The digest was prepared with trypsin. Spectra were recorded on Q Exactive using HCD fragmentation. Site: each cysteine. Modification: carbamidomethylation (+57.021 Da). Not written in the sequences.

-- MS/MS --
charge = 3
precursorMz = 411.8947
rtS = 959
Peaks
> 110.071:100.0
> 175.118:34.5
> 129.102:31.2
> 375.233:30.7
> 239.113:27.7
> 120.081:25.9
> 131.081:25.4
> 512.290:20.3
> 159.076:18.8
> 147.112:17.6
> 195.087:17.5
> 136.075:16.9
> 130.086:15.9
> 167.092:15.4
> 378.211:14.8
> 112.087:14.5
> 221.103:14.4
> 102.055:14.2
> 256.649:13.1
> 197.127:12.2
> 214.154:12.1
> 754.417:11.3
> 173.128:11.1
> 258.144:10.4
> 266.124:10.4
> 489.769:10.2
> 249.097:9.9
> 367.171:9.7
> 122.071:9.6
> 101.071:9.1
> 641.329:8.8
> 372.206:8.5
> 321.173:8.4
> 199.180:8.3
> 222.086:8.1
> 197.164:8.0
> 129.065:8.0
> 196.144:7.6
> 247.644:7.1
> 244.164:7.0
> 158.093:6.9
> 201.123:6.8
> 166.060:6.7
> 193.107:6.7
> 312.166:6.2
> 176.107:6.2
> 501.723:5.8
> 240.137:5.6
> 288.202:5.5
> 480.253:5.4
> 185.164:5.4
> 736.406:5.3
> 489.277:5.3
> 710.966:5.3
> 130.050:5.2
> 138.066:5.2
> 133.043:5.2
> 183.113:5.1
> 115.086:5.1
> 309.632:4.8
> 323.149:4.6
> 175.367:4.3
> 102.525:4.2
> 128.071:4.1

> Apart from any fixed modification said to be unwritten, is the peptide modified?
No reportable modification.

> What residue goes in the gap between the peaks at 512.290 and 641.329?
Between the peaks lies a gap of 129.039, matching glutamate (E), for which the residue mass is 129.043.

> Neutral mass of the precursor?
1232.662 Da, found by subtracting 1.00728 from the m/z and multiplying the difference by 3.

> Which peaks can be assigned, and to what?
m/z 175.118: y1
m/z 288.202: y2
m/z 375.233: y3
m/z 512.290: y4
m/z 256.649: y4^2+
m/z 641.329: y5
m/z 321.173: y5^2+
m/z 754.417: y6
m/z 378.211: y9^3+
m/z 239.113: b2
m/z 367.171: b3
m/z 480.253: b4
m/z 158.093: y1-17
m/z 247.644: y4-18^2+
m/z 312.166: y5-18^2+
m/z 736.406: y6-18
m/z 489.277: y8-18^2+
m/z 489.769: y8-17^2+
m/z 221.103: b2-18
m/z 173.128: SL-28 internal
m/z 183.113: SL-18 internal
m/z 201.123: SL internal
m/z 266.124: HQ internal
m/z 101.071: imm Q
m/z 102.055: imm E
m/z 110.071: imm H
m/z 112.087: imm R-17

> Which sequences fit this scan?
THQLLEHSLR, probability 0.99